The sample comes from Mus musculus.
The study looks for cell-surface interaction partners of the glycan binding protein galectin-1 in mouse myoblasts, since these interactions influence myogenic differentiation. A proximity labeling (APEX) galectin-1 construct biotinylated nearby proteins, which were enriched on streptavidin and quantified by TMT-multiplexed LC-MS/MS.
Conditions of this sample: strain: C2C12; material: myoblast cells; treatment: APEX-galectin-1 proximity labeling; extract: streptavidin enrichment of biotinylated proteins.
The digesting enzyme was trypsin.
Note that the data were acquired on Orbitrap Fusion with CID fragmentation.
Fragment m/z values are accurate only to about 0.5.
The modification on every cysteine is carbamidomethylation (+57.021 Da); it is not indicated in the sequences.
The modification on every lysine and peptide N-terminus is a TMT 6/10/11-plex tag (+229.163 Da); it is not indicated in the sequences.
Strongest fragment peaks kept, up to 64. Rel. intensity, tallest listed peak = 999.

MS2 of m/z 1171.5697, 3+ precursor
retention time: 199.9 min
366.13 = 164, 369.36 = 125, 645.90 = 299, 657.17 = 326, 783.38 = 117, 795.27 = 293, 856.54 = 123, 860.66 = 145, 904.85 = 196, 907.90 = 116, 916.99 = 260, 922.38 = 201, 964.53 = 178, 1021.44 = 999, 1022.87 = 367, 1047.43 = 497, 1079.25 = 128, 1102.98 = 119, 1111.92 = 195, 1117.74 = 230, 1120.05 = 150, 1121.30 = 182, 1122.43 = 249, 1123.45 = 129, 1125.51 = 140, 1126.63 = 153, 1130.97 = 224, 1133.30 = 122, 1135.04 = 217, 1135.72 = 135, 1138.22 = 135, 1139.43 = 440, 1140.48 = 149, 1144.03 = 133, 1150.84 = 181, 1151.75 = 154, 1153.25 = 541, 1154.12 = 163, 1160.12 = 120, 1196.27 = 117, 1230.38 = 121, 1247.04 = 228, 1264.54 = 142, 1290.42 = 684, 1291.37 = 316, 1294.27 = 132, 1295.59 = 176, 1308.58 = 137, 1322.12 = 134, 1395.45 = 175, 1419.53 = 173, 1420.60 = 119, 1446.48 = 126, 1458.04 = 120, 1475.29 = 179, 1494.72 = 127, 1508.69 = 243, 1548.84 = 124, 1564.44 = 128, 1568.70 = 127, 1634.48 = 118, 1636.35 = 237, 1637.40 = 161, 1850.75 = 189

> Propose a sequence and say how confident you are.
- DFETLENWMLQTLNEEPATPEPEAEPPR (confidence 0.90)

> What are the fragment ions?
ion	m/z
y12 2+	645.90
y7	795.27
b6	964.53
y9	1021.44
b15 2+	1047.43
b16-H2O 2+	1102.98
b16 2+	1111.92
y10	1122.43
y10 M+1	1123.45
y20 2+	1125.51
b18 2+	1196.27
b19 2+	1247.04
b8	1264.54
y12	1290.42
y12 M+1	1291.37
b20 2+	1295.59
b9	1395.45
y13	1419.53
y13 M+1	1420.60
y25 2+	1446.48
b10	1508.69
b13	1850.75